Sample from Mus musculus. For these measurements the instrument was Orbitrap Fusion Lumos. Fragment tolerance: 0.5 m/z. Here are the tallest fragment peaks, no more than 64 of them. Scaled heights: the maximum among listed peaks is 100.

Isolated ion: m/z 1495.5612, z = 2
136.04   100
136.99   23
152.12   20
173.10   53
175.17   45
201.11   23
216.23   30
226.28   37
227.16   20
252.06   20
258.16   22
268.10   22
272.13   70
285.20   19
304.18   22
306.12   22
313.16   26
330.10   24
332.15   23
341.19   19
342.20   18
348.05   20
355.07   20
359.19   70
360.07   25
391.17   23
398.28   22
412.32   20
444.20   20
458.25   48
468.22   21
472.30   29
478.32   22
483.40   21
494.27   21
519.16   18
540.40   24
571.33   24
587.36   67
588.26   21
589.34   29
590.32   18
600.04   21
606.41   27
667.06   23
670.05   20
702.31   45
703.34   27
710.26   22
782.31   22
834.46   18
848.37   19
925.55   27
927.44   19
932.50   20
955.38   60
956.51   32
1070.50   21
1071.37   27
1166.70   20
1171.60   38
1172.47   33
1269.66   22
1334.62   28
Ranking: no reliable match
Measured neutral mass: 2989.108 Da